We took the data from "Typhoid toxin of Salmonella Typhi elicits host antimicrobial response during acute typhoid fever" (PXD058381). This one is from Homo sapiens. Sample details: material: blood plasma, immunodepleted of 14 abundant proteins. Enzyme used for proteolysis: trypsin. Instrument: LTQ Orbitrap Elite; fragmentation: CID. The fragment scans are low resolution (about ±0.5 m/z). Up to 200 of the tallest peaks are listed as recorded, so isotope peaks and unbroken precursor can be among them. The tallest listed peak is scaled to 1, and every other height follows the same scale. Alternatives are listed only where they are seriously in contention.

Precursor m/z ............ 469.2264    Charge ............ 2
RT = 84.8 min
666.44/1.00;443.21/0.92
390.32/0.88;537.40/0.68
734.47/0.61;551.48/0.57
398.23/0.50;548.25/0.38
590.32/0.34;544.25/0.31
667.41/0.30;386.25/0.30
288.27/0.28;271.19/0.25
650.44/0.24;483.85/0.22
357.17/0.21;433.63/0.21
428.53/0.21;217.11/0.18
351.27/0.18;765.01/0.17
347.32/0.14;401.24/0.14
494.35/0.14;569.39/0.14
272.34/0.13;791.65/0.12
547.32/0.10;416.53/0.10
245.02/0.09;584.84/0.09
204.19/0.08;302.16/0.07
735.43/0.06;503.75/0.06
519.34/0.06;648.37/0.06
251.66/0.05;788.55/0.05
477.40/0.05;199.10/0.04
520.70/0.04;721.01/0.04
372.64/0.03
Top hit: (+27.99)-GMALFGEGK
How sure: 90%
Bond coverage: 5 of 8
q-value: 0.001
Protein's organism: Homo sapiens
Observed mass: 936.438 Da
Residues whose order the peaks leave open: G1-M2, G6-E7, G8-K9
Fragment annotation: 390.32: y4, 537.40: y5, 734.47: b7, 548.25: b5, 288.27: b3, 271.19: b3-NH3, 650.44: y6, 217.11: b2, 401.24: b4, 204.19: y2, 735.43: b7 iso1, 519.34: y5-H2O, 199.10: b2-H2O